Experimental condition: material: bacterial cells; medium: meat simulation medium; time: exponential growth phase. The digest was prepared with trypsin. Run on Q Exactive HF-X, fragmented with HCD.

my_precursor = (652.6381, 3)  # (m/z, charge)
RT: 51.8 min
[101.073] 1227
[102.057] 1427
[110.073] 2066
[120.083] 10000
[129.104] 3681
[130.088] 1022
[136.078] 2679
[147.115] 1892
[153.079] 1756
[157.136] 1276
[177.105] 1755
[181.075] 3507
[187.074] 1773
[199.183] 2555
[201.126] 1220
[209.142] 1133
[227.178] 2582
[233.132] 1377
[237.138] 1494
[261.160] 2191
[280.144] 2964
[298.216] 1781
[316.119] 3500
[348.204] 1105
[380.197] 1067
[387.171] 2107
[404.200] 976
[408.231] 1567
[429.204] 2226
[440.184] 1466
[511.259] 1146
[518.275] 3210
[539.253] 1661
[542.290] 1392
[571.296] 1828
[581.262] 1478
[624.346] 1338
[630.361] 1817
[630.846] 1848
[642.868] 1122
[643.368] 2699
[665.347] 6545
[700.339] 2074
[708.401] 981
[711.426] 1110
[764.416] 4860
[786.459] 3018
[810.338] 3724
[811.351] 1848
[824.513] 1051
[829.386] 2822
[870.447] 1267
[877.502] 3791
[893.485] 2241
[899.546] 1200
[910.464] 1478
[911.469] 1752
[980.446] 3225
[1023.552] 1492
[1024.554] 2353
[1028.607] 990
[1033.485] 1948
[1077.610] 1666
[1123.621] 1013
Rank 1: LEHAEDDLGFEEYFNK [confident, 99%]
Chemical formula: C88H122N20O31; Theoretical neutral mass: 1954.8585 Da; Precursor mass error: +17.4 ppm; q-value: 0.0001; From protein: tRNA threonylcarbamoyladenosine biosynthesis protein TsaE (tsaE, A0A1D2K4Q0); Location: 81-96; Order not fixed by the main ion series: L1-H3, A4-D7
Peak labels:
147.12	y1 +K
261.16	y2 +N
408.23	y3 +F
571.30	y4 +Y
700.34	y5 +E
829.39	y6 +E
1033.49	y8 +GF
380.20	b3 +LEH
810.34	b7
980.45	b9 +LG
129.10	y1-H2O
130.09	y1-NH3
316.12	internal AED
102.06	imm(E)
110.07	imm(H)
120.08	imm(F)
136.08	imm(Y)